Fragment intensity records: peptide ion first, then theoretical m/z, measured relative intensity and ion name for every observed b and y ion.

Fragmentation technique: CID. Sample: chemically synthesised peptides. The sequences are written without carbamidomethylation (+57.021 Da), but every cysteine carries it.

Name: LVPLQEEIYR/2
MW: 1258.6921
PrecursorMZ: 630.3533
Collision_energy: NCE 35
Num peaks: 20
213.160 2 b2
310.213 1 b3
338.182 1 y2
355.179 1 y5++
419.209 1 y6++
423.297 1 b4
451.266 1 y3
524.277 100 y8++
551.355 1 b5
573.811 1 y9++
580.309 1 y4
680.398 1 b6
709.352 1 y5
809.440 1 b7
837.410 1 y6
922.524 1 b8
950.494 1 y7
1047.547 11 y8
1085.588 1 b9
1146.615 1 y9

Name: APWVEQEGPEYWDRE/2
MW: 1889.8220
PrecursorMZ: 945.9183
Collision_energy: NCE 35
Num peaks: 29
304.162 7 y2
355.176 10 b3
419.188 6 y3
454.245 12 b4
526.228 3 y8++
583.287 13 b5
605.268 27 y4
711.346 18 b6
719.299 4 y11++
768.331 35 y5
840.389 38 b7
861.873 21 y13++
872.392 57 b14++
897.374 24 y6
897.410 24 b8
910.400 49 y14++
994.427 48 y7
994.463 48 b9
1051.448 100 y8
1123.505 14 b10
1180.491 32 y9
1286.569 18 b11
1308.549 29 y10
1437.592 40 y11
1472.648 7 b12
1536.660 27 y12
1587.675 8 b13
1722.740 10 y13
1743.776 1 b14

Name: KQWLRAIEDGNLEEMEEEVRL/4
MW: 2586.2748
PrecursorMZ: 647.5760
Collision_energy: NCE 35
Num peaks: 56
222.124 1 b3++
238.147 1 b5+++
257.161 1 b2
261.826 1 b6+++
288.203 6 y2
323.182 1 y5++
342.535 1 b8+++
380.877 1 b9+++
387.271 9 y3
392.235 1 b6++
399.884 1 b10+++
437.898 1 b11+++
448.777 1 b7++
453.223 3 y7++
475.593 3 b12+++
513.298 6 b8++
516.314 9 y4
518.607 7 b13+++
556.324 3 b4
561.621 14 b14+++
582.266 18 y9++
599.322 5 b10++
605.302 8 b15+++
638.808 24 y10++
656.344 8 b11++
677.993 1 y17+++
691.330 9 b17+++
712.425 1 b5
712.886 10 b12++
715.688 2 y18+++
724.340 2 y12++
767.367 15 b19+++
774.399 9 y6
777.407 17 b13++
781.854 3 y13++
783.462 5 b6
819.401 100 b20+++
820.401 26 y20+++
841.928 41 b14++
846.375 1 y14++
896.547 4 b7
905.440 34 y7
907.449 14 b15++
938.436 1 y16++
971.970 2 b16++
1016.486 1 y17++
1025.589 1 b8
1034.482 3 y8
1036.491 3 b17++
1101.013 5 b18++
1140.616 1 b9
1150.547 1 b19++
1163.525 1 y9
1197.637 1 b10
1228.597 1 b20++
1311.680 1 b11

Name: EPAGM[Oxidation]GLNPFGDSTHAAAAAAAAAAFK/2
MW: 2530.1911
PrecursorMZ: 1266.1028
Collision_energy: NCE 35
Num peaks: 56
365.218 5 y3
436.255 7 y4
502.197 2 b5
507.293 9 y5
559.218 1 b6
571.309 4 y13++
578.330 9 y6
621.833 3 y14++
649.367 18 y7
665.349 3 y15++
672.302 5 b7
720.404 23 y8
751.373 9 y17++
764.330 3 b15++
786.345 11 b8
791.441 23 y9
835.367 3 b17++
862.478 30 y10
873.434 19 y19++
883.398 4 b9
906.404 4 b19++
930.455 13 y20++
933.515 27 y11
941.923 4 b20++
977.442 11 b21++
1004.552 31 y12
1015.508 31 y22++
1030.466 10 b10
1048.479 8 b23++
1083.997 14 b24++
1087.488 15 b11
1089.026 25 y23++
1117.537 70 y24++
1119.516 24 b25++
1141.611 22 y13
1153.055 69 y25++
1193.050 21 b26++
1201.582 94 y26++
1202.515 35 b12
1242.659 18 y14
1289.547 3 b13
1329.691 66 y15
1390.594 6 b14
1444.718 60 y16
1501.739 36 y17
1527.653 12 b15
1598.690 4 b16
1648.808 5 y18
1669.728 7 b17
1740.765 6 b18
1745.861 100 y19
1811.802 8 b19
1859.903 28 y20
1882.839 5 b20
1953.876 5 b21
1972.988 2 y21

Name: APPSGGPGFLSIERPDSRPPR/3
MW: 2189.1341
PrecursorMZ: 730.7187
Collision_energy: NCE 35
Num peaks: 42
263.166 1 y4++
266.150 1 b3
272.172 2 y2
306.682 7 y5++
353.182 1 b4
364.196 1 y6++
369.224 1 y3
410.203 1 b5
412.722 1 y7++
467.225 1 b6
490.773 4 y8++
525.326 1 y4
555.294 1 y9++
564.278 1 b7
612.358 4 y5
621.299 1 b8
655.352 5 y11++
711.894 2 y12++
768.367 1 b9
785.428 1 y13++
789.899 2 b16++
813.939 1 y14++
824.437 1 y7
833.415 1 b17++
862.466 8 y15++
881.452 2 b10
890.976 9 y16++
911.466 3 b18++
919.487 15 y17++
959.992 1 b19++
963.003 18 y18++
968.484 2 b11
980.538 1 y8
1008.518 1 b20++
1011.529 100 y19++
1081.568 1 b12
1109.581 1 y9
1210.610 1 b13
1222.665 1 y10
1309.697 1 y11
1366.711 1 b14
1578.791 2 b16

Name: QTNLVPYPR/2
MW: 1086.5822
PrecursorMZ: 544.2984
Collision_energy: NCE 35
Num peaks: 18
175.119 2 y1
230.114 3 b2
266.648 1 y4++
272.172 5 y2
316.182 1 y5++
344.156 2 b3
435.235 2 y3
457.241 8 b4
480.269 2 y8++
532.288 100 y4
556.309 12 b5
631.356 25 y5
653.362 1 b6
744.440 4 y6
816.425 2 b7
858.483 8 y7
913.478 1 b8
959.531 1 y8

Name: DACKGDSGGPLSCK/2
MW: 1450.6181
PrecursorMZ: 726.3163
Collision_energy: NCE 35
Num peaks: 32
307.143 10 y2
347.102 20 b3
394.175 19 y3
396.153 1 b8++
403.197 1 y8++
473.190 1 b10++
475.197 2 b4
489.221 1 y10++
507.260 2 y4
532.218 6 b5
553.269 20 y11++
573.248 1 b12++
604.312 14 y5
633.284 43 y12++
647.245 31 b6
653.264 3 b13++
661.334 10 y6
668.803 67 y13++
718.355 50 y7
734.277 1 b7
791.299 2 b8
805.387 50 y8
848.320 5 b9
920.414 15 y9
945.373 4 b10
977.436 100 y10
1058.457 15 b11
1105.531 20 y11
1145.489 10 b12
1265.561 1 y12
1305.520 6 b13
1336.598 1 y13

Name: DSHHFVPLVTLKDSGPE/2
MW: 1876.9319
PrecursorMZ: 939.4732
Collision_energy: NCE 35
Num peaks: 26
302.135 2 y3
340.125 4 b3
389.167 3 y4
467.233 1 b8++
473.248 1 y9++
477.184 18 b4
504.194 3 y5
516.767 1 b9++
567.291 2 b10++
578.316 2 y11++
624.253 41 b5
632.289 17 y6
701.385 3 y13++
723.321 100 b6
745.373 31 y7
745.394 31 b13++
769.914 21 y14++
788.910 12 b14++
817.420 22 b15++
820.374 4 b7
838.444 33 y15++
846.420 38 y8
865.947 11 b16++
881.960 47 y16++
933.458 1 b8
945.489 3 y9